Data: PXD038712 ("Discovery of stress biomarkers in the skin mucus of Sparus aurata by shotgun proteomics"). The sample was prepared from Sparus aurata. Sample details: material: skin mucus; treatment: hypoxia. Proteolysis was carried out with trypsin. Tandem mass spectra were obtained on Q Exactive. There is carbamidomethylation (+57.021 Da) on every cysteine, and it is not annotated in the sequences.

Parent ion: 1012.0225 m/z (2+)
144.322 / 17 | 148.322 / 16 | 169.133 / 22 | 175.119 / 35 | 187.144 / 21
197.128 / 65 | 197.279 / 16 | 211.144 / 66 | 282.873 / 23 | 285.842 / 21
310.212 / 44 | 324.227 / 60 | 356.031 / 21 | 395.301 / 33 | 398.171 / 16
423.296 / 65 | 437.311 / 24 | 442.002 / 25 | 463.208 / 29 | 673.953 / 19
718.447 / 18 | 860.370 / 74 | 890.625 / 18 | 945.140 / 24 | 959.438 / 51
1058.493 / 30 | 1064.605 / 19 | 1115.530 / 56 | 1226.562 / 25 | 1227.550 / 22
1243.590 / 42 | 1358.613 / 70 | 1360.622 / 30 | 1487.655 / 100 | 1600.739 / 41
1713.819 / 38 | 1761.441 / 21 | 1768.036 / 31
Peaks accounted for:
mz,ion
169.133,a2
175.119,y1
197.128,b2
211.144,int. PL
310.212,b3
324.227,int. PLL
395.301,a4
398.171,int. SYF
423.296,b4
437.311,int. PLLL
463.208,y3
860.370,y6
959.438,y7
1064.605,b10
1115.530,y9
1226.562,y10-NH3
1243.590,y10
1358.613,y11
1487.655,y12
1600.739,y13
1713.819,y14
Matches:
- VPLLLEDQGVVSYFCQR, probability 0.99
Modifications: only the fixed ones
Elemental formula: C91H143N23O27S
Calculated mass: 2022.0244 Da
Mass error: +3.0 ppm
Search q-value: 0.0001
Protein match: CTP synthase (CTPS1, A0A671WKC8)
Observed mass: 2022.030 Da
Order not fixed by the main ion series: V1-P2, G9-V10, S12-F14, C15-Q16